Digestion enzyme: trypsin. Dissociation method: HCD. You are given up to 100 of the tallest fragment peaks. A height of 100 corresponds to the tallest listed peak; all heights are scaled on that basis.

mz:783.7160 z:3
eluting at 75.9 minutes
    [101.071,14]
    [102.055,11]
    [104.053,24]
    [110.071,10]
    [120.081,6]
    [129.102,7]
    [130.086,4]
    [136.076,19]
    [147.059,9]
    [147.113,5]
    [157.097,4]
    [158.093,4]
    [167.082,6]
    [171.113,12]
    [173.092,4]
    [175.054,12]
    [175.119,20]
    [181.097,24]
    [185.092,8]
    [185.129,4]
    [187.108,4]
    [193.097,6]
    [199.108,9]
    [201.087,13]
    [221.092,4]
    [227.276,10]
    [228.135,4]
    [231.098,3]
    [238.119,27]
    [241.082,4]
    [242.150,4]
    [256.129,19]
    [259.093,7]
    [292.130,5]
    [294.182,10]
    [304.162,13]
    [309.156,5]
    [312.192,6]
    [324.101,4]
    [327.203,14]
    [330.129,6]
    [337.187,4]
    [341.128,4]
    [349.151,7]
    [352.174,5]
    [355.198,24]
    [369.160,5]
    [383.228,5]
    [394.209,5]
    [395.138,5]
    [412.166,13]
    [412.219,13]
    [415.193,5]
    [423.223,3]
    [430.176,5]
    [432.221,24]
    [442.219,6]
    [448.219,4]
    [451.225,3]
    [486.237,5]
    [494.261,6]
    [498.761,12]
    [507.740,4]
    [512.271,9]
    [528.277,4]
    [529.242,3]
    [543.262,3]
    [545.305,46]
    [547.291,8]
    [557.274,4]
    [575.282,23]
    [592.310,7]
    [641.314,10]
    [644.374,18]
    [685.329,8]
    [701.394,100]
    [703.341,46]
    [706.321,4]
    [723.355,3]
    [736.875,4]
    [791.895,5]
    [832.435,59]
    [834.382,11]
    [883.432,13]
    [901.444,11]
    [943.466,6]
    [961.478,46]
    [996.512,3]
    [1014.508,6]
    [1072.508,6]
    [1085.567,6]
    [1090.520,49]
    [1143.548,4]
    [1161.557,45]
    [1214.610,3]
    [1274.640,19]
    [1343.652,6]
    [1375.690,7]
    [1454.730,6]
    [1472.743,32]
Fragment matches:
imm(Q)	101.071
imm(E)	102.055
imm(M)	104.053
VG-CO internal	129.102
imm(Y)	136.076
a1	147.059
VG internal	157.097
y1-NH3	158.093
PS-H2O internal	167.082
AV internal	171.113
AE-CO internal	173.092
b1	175.054
y1	175.119
PT-H2O internal	181.097
PS internal	185.092
LA internal	185.129
GY-CO internal	193.097
PT internal	199.108
AE internal	201.087
GY internal	221.092
AVG internal	228.135
EE-CO internal	231.098
PSA-H2O internal	238.119
EE-H2O internal	241.082
LQ internal	242.150
PSA internal	256.129
EE internal	259.093
YQ internal	292.130
PTL-H2O internal	294.182
y2	304.162
PTL internal	312.192
AEE internal	330.129
b3-H2O	341.128
GYQ internal	349.151
PSAV internal	355.198
PTLA internal	383.228
b4-H2O	412.166
PSAVG internal	412.219
y3-NH3	415.193
b4	430.176
y3	432.221
VGYQ internal	448.219
PTLAE internal	512.271
y4-NH3	528.277
b5	529.242
y4	545.305
PSAVGY internal	575.282
PTLAEE internal	641.314
y5	644.374
y6	701.394
y13^2+	736.875
y14-H2O^2+	791.895
y7	832.435
y8-H2O	943.466
y8	961.478
y9-H2O	1072.508
y9	1090.520
y10-H2O	1143.548
y10	1161.557
y11	1274.640
y12	1375.690
y13-H2O	1454.730
y13	1472.743
Assignment: (+43.01)-MPSAVGYQPTLAEEMGVLQER
Assignment confidence: 0.90
Mods: carbamylation on the N-terminus | Molecular formula: C100H161N27O34S2 | Calculated monoisotopic mass: 2348.1141 Da | Error: +5.1 ppm | Explained intensity: 78% | Bond coverage: 16 of 20 | Observed mass: 2348.126 Da | Residues the ladder does not order: P2-A4, G6-Q8